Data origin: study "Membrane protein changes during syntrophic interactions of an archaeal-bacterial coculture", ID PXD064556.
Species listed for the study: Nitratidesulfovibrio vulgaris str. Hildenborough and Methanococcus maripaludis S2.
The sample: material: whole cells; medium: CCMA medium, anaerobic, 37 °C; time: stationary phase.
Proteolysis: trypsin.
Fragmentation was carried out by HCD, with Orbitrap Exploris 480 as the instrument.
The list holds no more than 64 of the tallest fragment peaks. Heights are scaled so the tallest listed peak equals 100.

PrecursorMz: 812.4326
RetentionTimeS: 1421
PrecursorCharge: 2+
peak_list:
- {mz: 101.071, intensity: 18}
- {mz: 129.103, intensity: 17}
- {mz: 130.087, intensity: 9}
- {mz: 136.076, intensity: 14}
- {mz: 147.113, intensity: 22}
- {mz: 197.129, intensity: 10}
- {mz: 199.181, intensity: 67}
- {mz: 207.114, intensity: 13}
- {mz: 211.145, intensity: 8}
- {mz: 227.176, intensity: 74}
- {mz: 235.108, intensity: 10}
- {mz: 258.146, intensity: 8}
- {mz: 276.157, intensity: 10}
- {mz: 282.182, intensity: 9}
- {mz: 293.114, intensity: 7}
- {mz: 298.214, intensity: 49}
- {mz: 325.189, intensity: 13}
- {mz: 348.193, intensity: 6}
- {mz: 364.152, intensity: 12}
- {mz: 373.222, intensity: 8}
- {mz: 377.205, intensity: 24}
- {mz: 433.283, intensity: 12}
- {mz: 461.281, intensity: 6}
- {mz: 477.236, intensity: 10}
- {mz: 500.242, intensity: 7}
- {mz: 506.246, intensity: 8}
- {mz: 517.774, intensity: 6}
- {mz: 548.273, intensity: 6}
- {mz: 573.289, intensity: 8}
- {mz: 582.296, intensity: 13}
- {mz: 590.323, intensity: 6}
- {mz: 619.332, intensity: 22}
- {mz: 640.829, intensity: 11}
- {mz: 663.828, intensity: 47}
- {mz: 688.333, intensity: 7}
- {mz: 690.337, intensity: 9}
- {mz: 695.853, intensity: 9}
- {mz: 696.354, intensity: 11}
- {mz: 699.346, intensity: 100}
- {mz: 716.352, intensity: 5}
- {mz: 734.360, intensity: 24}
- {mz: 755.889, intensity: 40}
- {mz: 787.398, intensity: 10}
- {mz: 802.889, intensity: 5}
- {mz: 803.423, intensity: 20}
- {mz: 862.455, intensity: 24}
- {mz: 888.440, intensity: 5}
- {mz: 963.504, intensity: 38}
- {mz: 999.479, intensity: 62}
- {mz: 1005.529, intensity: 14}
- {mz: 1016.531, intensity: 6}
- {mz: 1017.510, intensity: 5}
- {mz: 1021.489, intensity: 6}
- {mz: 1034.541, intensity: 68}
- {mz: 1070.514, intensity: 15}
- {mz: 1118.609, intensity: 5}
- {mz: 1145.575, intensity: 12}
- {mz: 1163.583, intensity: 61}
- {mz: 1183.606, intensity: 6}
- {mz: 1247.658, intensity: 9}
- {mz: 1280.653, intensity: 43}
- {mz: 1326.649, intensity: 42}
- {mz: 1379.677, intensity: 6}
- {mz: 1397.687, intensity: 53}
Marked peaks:
mz,ion
129.10,y1-18
130.09,y1-17
136.08,immonium Y
147.11,y1
199.18,a2
207.11,internal-AY-28
227.18,b2
235.11,internal-AY
258.15,y2-18
276.16,y2
293.11,internal-YE
298.21,b3
348.19,internal-LAY
364.15,internal-AYE
377.21,y3
433.28,a4
461.28,b4
477.24,internal-LAYE
506.25,y4
517.77,y9^2
573.29,y10-18^2
582.30,y10^2
590.32,b5
619.33,y5
663.83,y11^2
690.34,y12-18^2
699.35,y12^2
716.35,y6-18
734.36,y6
755.89,y13^2
803.42,parent-18^2
862.46,y7
963.50,y8
1005.53,b9
1016.53,y9-18
1017.51,y9-17
1034.54,y9
1118.61,b10
1145.58,y10-18
1163.58,y10
1247.66,b11
1326.65,y11
1379.68,y12-18
1397.69,y12
Match: LLAYEATKDLETEK (prob. 99%)
Precursor mass error: +6.4 ppm | Bond coverage: 13 of 13 | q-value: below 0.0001 | From protein: Uracil phosphoribosyltransferase (upp, Q72DA4) | Residues: 38-51 | Species: Nitratidesulfovibrio vulgaris | Precursor neutral mass: 1622.851 Da
Another precursor seems to contribute: LTQPLAPDVAEDTPR [z=2] - y3 373.22, y6 688.33, y7 787.40, y9 999.48, y10 1070.51, y11 1183.61, y12 1280.65